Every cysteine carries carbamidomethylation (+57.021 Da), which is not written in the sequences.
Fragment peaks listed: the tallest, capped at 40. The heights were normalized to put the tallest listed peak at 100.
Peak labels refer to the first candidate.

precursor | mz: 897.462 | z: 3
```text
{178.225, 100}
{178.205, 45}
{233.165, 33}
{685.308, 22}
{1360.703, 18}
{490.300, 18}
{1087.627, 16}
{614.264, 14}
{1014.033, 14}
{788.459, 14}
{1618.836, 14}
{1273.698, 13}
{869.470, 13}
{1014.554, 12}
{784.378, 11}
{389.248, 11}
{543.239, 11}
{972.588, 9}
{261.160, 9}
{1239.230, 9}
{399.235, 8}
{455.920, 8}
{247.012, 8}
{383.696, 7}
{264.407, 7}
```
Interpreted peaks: {"389.25": "y(2)+ +K[+114.0429]K", "490.30": "y(3)+ +T", "788.46": "y(6)+ +NAI", "972.59": "y(8)+ +AL", "1087.63": "y(9)+ +D", "1273.70": "y(10)+ +W", "1360.70": "y(11)+ +S", "1618.84": "y(13)+ +EE", "1014.03": "y(17)++", "261.16": "b(2)+ +LF", "233.17": "a(2)+"}
Possible sequences:
- LFNDSSPVVLEESWDALNAITK[+114.0429]K 90%
Modifications: a diglycine remnant of ubiquitin on K22; Monoisotopic mass: 2689.3599 Da; Share of listed intensity explained: 38%; Backbone bonds with an ion: 10 of 22; Protein's organism: Homo sapiens; Residues whose order the peaks leave open: L1-F2, N3-S6, P7-L10, A16-L17, N18-I20, K22-K23

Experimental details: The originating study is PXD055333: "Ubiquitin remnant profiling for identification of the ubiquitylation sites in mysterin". The biological material was derived from Homo sapiens. The sample: strain: HEK293T; material: cells; genotype: mysterin RZ finger mutant (H4509A) overexpression; extract: K-ε-GG ubiquitin remnant peptide enrichment. Enzyme: trypsin. Fragment spectra were generated by HCD and measured on Orbitrap Fusion Lumos.